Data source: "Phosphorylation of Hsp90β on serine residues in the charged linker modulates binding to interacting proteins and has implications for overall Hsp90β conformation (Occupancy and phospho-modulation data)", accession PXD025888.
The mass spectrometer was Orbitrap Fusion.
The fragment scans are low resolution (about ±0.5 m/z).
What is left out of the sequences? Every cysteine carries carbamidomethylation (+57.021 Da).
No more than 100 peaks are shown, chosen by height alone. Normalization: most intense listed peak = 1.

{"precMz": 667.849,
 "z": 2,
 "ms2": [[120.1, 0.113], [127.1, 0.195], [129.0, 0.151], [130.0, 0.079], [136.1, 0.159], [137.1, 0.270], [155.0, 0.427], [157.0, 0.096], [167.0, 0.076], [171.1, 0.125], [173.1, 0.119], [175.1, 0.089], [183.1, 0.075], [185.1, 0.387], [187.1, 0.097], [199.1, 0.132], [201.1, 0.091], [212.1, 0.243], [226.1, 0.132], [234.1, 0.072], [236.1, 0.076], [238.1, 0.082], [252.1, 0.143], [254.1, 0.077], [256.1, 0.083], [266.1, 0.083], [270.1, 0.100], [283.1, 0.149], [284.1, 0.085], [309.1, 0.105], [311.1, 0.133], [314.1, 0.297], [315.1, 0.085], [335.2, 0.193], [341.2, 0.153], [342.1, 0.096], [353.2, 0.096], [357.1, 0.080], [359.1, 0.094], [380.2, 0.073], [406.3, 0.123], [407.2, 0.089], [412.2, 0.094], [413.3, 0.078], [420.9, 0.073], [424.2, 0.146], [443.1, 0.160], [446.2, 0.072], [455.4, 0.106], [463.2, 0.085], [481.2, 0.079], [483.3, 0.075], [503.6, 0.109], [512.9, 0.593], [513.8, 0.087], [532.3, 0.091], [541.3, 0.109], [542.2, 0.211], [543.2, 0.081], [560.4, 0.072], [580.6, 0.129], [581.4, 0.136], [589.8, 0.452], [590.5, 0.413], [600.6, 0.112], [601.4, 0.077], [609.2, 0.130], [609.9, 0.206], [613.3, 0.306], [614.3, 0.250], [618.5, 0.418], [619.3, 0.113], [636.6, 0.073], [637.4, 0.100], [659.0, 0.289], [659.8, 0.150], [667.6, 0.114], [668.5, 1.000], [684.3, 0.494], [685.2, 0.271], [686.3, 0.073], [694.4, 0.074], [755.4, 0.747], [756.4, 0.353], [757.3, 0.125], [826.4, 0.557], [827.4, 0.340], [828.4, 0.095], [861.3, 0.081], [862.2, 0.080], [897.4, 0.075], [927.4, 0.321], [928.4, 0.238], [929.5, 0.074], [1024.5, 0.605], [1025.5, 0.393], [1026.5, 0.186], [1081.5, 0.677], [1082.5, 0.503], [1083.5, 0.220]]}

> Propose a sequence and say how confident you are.
VGPGPTAAAAVEER[Label:13C(6)15N(4)]
Probability correct: 0.99

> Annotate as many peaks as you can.
- a2, 129.0
- b2, 157.0
- y1-H2O, 167.0
- y1, 185.1
- a3, 226.1
- b3-H2O, 236.1
- b3, 254.1
- a4, 283.1
- b4, 311.1
- y2, 314.1
- a5, 380.2
- y3, 443.1
- y10++, 512.9
- y11++, 541.3
- y4, 542.2
- y4 M+1, 543.2
- y12++, 589.8
- y5, 613.3
- y13++, 618.5
- precursor-H2O++, 659.0
- y6, 684.3
- y6 M+1, 685.2
- y7, 755.4
- y7 M+1, 756.4
- y8, 826.4
- y8 M+1, 827.4
- y9, 927.4
- y9 M+1, 928.4
- y10, 1024.5
- y10 M+1, 1025.5
- y11, 1081.5
- y11 M+1, 1082.5

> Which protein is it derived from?
Cytoskeleton-associated protein 2-like (CKAP2L, Q8IYA6), residues 2 to 15.

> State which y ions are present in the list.
y1, y2, y3, y4, y5, y6, y7, y8, y9, y10, y11, y12 and y13.

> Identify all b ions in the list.
b2, b3 and b4.

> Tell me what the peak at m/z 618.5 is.
m/z 618.5 is y13++: the last 13 residues (GPGPTAAAAVEER), charge 2+.